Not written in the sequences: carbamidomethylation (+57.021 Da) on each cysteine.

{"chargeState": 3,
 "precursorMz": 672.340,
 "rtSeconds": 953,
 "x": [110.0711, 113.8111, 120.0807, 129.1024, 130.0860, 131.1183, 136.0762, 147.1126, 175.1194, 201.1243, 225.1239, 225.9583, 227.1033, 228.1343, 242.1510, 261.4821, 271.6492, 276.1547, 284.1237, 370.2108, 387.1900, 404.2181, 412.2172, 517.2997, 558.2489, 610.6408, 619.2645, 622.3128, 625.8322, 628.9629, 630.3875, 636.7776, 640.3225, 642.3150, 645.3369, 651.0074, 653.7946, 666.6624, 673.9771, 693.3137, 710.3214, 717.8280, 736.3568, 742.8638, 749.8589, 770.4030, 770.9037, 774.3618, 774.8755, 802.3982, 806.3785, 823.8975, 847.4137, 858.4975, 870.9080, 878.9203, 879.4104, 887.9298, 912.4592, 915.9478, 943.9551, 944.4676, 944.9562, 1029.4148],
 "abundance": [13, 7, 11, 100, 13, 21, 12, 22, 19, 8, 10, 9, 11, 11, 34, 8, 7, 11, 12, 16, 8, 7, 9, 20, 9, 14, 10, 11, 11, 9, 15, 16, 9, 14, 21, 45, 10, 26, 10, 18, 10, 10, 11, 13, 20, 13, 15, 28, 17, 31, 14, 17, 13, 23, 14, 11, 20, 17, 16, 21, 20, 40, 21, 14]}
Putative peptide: KGPEPEEM(+15.99)DKDIILQEK (0.99)
Modifications: oxidation on M8 | Calculated mass: 2013.9929 Da | Explained intensity: 43% | Bond coverage: 10 of 16 | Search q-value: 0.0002 | Measured neutral mass: 2013.998 Da | Residues whose order the peaks leave open: G2-E4, P5-D9
Peak assignments: 147.1126 = y_1 +K, 276.1547 = y_2 +E, 404.2181 = y_3 +Q, 517.2997 = y_4 +L, 630.3875 = y_5 +I, 858.4975 = y_7 +DI, 802.3982 = y_13 2+, 943.9551 = y_16 2+ +GPE, 412.2172 = b_4, 1029.4148 = b_9, 636.7776 = b_11 2+ +KD, 693.3137 = b_12 2+ +I, 749.8589 = b_13 2+ +I, 129.1024 = y_1-H2O, 130.0860 = y_1-NH3, 387.1900 = y_3-NH3, 770.4030 = y_13-CH4SO 2+, 651.0074 = p-CH4SO 3+, 666.6624 = p-NH3 3+, 284.1237 = internal GPE, 770.9037 = y_13-CH4SO 2+ iso1

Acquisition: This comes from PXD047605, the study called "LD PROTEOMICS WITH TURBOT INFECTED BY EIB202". Sample source (organism): Scophthalmus maximus. Sample conditions: material: liver lipid droplets; time: 48 hours post-injection; treatment: PBS injection (control). The digest was prepared with trypsin. Acquisition details: instrument Q Exactive HF, fragmentation HCD.